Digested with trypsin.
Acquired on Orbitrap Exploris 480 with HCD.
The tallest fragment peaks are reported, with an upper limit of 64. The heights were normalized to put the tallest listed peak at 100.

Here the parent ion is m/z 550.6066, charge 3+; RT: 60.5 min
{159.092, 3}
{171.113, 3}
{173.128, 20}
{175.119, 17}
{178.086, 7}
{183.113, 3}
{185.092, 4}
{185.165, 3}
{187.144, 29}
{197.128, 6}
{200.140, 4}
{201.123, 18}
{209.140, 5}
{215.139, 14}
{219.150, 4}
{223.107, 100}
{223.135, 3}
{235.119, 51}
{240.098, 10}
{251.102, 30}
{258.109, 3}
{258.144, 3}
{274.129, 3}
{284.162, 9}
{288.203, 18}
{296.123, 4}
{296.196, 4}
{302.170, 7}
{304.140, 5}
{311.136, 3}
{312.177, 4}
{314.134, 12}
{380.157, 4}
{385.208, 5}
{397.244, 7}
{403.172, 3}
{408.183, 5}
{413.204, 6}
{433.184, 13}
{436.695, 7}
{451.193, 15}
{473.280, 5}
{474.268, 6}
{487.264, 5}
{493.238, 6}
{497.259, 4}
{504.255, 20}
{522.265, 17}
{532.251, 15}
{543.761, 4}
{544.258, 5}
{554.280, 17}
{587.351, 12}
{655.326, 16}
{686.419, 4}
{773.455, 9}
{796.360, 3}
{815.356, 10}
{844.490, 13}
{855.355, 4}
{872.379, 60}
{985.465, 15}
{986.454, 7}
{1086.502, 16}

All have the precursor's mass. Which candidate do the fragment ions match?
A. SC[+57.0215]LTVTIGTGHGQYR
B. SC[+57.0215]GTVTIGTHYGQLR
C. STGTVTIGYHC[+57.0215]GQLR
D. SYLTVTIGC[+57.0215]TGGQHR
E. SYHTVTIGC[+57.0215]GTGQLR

D

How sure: 99%
Assignments: 171.113 [int(IG)]; 173.128 [int(TV-CO)]; 175.119 [y_1]; 183.113 [int(TV-H2O)]; 187.144 [int(LT-CO)]; 197.128 [int(LT-H2O)]; 201.123 [int(TV)]; 215.139 [int(LT)]; 223.107 [a_2]; 251.102 [b_2]; 284.162 [int(TVT-H2O)]; 302.170 [int(TVT)]; 312.177 [y_2]; 408.183 [y_7^2]; 436.695 [y_8^2]; 493.238 [y_9^2]; 497.259 [y_4]; 543.761 [y_10^2]; 544.258 [y_10^2+i]; 554.280 [y_5]; 655.326 [y_6]; 815.356 [y_7]; 855.355 [y_8-NH3]; 872.379 [y_8]; 985.465 [y_9]; 1086.502 [y_10]
Probable co-eluting peptide: EQASVIADIR, charge 2, m/z 551.30; its peaks: 258.109 [b_2]; 288.203 [y_2]; 474.268 [y_4]; 587.351 [y_5]; 686.419 [y_6]; 773.455 [y_7]; 844.490 [y_8]